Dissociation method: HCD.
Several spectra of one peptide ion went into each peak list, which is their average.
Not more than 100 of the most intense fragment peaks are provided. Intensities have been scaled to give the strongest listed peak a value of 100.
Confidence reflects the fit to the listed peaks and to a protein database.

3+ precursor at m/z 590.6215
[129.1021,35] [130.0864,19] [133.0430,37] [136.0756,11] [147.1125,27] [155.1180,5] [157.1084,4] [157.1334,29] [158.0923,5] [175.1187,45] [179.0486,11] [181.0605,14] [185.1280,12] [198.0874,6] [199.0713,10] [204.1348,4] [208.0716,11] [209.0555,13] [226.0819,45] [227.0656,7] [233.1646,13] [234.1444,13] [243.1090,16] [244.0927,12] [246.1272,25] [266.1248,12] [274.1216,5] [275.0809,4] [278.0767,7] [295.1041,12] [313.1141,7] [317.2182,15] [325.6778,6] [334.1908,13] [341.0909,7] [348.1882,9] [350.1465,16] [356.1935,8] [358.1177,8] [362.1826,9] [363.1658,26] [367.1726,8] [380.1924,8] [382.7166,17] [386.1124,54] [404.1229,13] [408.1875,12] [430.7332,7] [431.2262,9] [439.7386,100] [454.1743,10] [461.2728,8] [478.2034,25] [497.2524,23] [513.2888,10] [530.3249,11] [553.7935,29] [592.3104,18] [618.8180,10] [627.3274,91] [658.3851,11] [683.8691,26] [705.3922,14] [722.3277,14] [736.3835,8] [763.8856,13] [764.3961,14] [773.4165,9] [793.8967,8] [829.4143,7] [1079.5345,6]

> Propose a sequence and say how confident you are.
ENC[Carbamidomethyl]IFLDNPHQARR (confident)

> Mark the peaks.
immonium C(cam) = 133.0430; y1-H2O = 157.1084; y1-NH3 = 158.0923; y1 = 175.1187; b2-H2O = 226.0819; b2-NH3 = 227.0656; b2 = 244.0927; internal C[Carbamidomethyl]I-CO = 246.1272; internal HQ = 266.1248; internal C[Carbamidomethyl]I = 274.1216; internal NC[Carbamidomethyl] = 275.0809; y5-NH3^2 = 325.6778; y5^2 = 334.1908; y6^2 = 382.7166; b3-H2O = 386.1124; b3 = 404.1229; y7-NH3^2 = 431.2262; y7^2 = 439.7386; y8^2 = 497.2524; y4-NH3 = 513.2888; y9^2 = 553.7935; y10-NH3^2 = 618.8180; y10^2 = 627.3274; y11^2 = 683.8691; y12^2 = 763.8856; y12^2+i = 764.3961

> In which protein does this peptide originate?
Type II NADH:quinone oxidoreductase (ndh, P00393), residues 136 to 149.

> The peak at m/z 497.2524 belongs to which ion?
The ion y8^2 accounts for m/z 497.2524: the last 8 residues (DNPHQARR), charge 2+.

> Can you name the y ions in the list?
y1, y5, y6, y7, y8, y9, y10, y11 and y12.

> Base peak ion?
The m/z 439.7386 peak is y7^2, meaning the last 7 residues (NPHQARR), charge 2+.